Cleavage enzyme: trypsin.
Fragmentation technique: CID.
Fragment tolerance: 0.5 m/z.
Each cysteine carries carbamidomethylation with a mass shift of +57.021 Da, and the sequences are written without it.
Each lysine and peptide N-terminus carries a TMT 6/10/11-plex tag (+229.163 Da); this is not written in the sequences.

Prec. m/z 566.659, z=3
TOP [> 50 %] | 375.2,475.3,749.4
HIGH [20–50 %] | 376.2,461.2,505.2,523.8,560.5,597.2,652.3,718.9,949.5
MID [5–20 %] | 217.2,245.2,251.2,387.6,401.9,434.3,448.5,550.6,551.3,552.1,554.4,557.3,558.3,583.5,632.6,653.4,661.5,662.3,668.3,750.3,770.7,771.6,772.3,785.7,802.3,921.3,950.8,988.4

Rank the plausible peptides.
RDTSLFPFEK
Est. probability: 99%

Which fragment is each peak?
* 251.2 = b2++
* 375.2 = y4++
* 401.9 = b5++
* 448.5 = y5++
* 475.3 = b6++
* 505.2 = y2 or y6++
* 523.8 = b7++
* 597.2 = b8++
* 652.3 = y3
* 653.4 = y3 iso1
* 662.3 = b9++
* 749.4 = y4
* 750.3 = y4 iso1
* 802.3 = b5
* 949.5 = b6